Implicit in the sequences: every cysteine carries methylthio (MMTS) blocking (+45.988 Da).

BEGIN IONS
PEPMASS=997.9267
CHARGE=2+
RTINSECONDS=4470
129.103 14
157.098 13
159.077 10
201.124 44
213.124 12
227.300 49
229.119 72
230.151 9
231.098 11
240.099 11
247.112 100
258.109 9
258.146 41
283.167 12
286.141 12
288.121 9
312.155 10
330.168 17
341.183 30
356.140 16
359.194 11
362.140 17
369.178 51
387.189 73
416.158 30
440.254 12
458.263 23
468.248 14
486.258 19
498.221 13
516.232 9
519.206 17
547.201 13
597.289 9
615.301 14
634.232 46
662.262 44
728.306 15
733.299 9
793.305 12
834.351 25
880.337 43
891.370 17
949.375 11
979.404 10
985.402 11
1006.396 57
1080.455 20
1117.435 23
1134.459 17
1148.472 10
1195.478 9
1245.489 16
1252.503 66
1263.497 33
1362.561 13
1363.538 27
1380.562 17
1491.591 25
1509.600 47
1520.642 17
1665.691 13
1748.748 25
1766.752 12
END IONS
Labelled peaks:
- y2+ +PM, 247.112
- y3+ +D, 362.140
- y5+ +HY, 662.262
- y6+ +M, 793.305
- y7+ +S, 880.337
- y8+ +V, 979.404
- y9+ +T, 1080.455
- y10+ +D, 1195.478
- y11+ +G, 1252.503
- y12+ +Q, 1380.562
- y13+ +E, 1509.600
- y15+ +GV, 1665.691
- y16+ +T, 1766.752
- b2+ +VE, 229.119
- b3+ +T, 330.168
- b4+ +G, 387.189
- b5+ +V, 486.258
- b6+ +E, 615.301
- b16+, 1748.748
- y12-H2O+, 1362.561
- y12-NH3+, 1363.538
- y13-H2O+, 1491.591
- b3-H2O+, 312.155
- b4-H2O+, 369.178
- b5-H2O+, 468.248
- b6-H2O+, 597.289
- a2+, 201.124
- a4+, 359.194
- a5+, 458.263
- internal GV-CO, 129.103
- internal GV, 157.098
- internal TG, 159.077
- internal ET, 231.098
- internal EQ-H2O, 240.099
- internal EQ, 258.109
- internal TGV, 258.146
- internal GVE, 286.141
- internal ETG, 288.121
- internal SMH, 356.140
- internal HYD, 416.158
- internal SMHY, 519.206
- internal MHYD, 547.201
Best match: VETGVEQGDTVSMHYDPM
Match confidence: 0.99
PTMs: none | Elemental formula: C83H127N21O32S2 | Monoisotopic mass: 1993.8397 Da | Precursor mass error: -0.4 ppm | Share of listed intensity explained: 70% | Precursor neutral mass: 1993.839 Da

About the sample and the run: Sample: Arabidopsis thaliana. Conditions of this sample: strain: Col-0; material: seedlings, 7-day-old; extract: streptavidin pull-down of biotinylated proteins, on-bead trypsin digest. Digestion of the proteins employed trypsin. Data were collected with HCD fragmentation on Orbitrap Exploris 480.